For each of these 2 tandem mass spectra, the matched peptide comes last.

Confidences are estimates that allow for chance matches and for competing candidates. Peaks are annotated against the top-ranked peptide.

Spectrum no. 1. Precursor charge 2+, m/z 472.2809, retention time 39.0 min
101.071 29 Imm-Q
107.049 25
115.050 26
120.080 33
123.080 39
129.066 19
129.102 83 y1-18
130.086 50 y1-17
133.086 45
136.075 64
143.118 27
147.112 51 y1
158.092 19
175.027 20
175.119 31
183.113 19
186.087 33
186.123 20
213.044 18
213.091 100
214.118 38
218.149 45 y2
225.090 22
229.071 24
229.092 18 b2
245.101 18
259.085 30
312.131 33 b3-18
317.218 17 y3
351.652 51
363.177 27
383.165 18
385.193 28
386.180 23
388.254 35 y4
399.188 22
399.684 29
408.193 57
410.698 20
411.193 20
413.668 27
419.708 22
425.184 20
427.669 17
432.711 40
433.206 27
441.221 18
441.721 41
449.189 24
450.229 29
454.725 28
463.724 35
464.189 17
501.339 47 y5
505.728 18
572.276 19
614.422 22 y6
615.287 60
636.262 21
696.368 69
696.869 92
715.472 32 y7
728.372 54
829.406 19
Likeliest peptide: (carb)-GQTLLAVAK
ID confidence: 0.85
Share of listed intensity explained: 22% | Bond coverage: 7 of 8 | Protein match: Leucine-rich alpha-2-glycoprotein (LRG1, P02750) | Residues: 337-345 | Protein's organism: Homo sapiens | Precursor neutral mass: 942.547 Da | Order not shown by the fragments: G1-Q2

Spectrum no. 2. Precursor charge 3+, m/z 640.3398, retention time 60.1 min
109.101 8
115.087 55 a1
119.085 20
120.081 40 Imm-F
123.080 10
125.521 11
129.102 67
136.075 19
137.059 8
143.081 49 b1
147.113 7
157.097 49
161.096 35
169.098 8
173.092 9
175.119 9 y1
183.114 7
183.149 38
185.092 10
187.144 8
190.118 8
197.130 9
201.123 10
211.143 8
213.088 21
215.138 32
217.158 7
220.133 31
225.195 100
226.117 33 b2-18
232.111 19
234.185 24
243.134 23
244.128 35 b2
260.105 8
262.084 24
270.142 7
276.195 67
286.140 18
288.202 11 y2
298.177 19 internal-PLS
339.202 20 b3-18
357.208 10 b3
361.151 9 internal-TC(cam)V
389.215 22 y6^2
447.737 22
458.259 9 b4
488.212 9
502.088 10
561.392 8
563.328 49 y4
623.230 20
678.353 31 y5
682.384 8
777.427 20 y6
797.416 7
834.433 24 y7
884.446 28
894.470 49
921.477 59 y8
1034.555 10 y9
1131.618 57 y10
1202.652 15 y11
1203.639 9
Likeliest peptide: (carb)-VTLTC(cam)VAPLSGVDFQLR
ID confidence: 0.90
Share of listed intensity explained: 39% | Bond coverage: 14 of 16 | Protein match: Alpha-1B-glycoprotein (A1BG, P04217) | Residues: 228-244 | Protein's organism: Homo sapiens | Precursor neutral mass: 1917.998 Da | Order not shown by the fragments: C5-V6, F14-Q15

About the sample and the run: The study's record names Mycobacterium tuberculosis and Homo sapiens. Proteomic survey of sputum and blood plasma from people with active tuberculosis, latent tuberculosis and healthy individuals, aiming to find biomarkers that distinguish infection outcomes. Proteins digested by filter-aided sample preparation (FASP) with trypsin; shotgun LC-MS/MS on an Ultimate 3000 nano-LC coupled to a Q Exactive mass spectrometer, data-dependent acquisition. Digested with trypsin. Instrument: Q Exactive (fragmentation by HCD).